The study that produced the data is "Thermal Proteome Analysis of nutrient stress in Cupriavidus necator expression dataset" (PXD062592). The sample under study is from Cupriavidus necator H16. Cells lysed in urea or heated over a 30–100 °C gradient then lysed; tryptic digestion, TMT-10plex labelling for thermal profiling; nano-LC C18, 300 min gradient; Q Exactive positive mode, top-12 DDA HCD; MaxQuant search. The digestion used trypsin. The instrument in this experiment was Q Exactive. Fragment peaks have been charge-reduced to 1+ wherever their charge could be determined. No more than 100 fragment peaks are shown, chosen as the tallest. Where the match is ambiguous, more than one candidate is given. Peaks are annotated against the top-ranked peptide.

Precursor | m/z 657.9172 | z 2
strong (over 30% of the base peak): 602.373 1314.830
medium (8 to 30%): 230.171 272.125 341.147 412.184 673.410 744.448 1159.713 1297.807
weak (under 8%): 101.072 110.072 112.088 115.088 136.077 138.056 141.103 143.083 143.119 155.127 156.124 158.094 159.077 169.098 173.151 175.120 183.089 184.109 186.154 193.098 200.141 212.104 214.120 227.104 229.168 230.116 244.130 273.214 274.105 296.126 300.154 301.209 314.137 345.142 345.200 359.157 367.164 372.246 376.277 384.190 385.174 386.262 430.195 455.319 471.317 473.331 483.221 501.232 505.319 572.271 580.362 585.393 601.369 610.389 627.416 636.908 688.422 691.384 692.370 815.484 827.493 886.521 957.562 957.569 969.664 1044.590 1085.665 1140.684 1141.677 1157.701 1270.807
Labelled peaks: y1 +K[+229.1629] = 376.28, y4 +PNT = 688.42, b1 +[+229.1629]-A = 301.21, b2 +A = 372.25, b3 +V = 471.32, b4 +R = 627.42, y5-NH3 = 827.49, b4-NH3 = 610.39, a1 = 273.21, p = 1314.83, immonium R-NH3 = 112.09, tag ion = 230.17
Suggested sequence: [+229.1629]-AAVRPNTK[+229.1629] [0.90]
PTMs: a TMT 6/10/11-plex tag on the N-terminus and a TMT 6/10/11-plex tag on K8
Chemical formula: C52[13C]8H105N15[15N]2O15